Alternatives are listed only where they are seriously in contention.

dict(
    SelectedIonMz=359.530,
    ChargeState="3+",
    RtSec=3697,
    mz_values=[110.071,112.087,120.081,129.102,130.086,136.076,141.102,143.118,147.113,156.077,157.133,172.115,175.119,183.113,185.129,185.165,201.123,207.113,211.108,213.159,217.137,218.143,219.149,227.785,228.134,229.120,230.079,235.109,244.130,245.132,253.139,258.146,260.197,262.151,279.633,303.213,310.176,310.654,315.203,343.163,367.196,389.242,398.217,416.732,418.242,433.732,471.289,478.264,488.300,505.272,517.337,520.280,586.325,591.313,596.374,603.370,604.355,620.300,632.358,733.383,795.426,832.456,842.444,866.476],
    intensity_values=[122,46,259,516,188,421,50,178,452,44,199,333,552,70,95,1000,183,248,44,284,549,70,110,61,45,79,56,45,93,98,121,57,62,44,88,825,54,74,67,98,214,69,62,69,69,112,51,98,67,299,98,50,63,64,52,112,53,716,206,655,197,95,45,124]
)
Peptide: MLVLDSDKR - 99%
Mods: none | Molecular formula: C45H81N13O15S | Theoretical neutral mass: 1075.5696 Da | Bond coverage: 7 of 8 | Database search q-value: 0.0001 | Source protein: Mitogen-activated protein kinase 14 (Mapk14, P47811) | Taxon: Mus musculus | Measured neutral mass: 1075.568 Da
Peak assignments: 175.119 -> y1 +R | 303.213 -> y2 +K | 418.242 -> y3 +D | 505.272 -> y4 +S | 253.139 -> y4++ | 620.300 -> y5 +D | 310.654 -> y5++ | 733.383 -> y6 +L | 367.196 -> y6++ | 832.456 -> y7 +V | 416.732 -> y7++ | 245.132 -> b2 +ML | 217.137 -> a2 | 112.087 -> Imm-R-NH3
Probably mixed in: VLAYDKLEK [z=3] - 147.113 -> y1 | 213.159 -> b2 | 389.242 -> y3 | 517.337 -> y4 | 632.358 -> y5 | 795.426 -> y6

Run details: Taxonomy: Mus musculus. FASP digestion (TCEP reduction, iodoacetamide alkylation, trypsin/LysC), C18 StageTip desalting; nanoLC on 50 cm C18 column, 150 min gradient, Orbitrap Exploris 480, data-dependent HCD acquisition, label-free quantification. Digestion: trypsin. Acquired on Orbitrap Exploris 480 with HCD.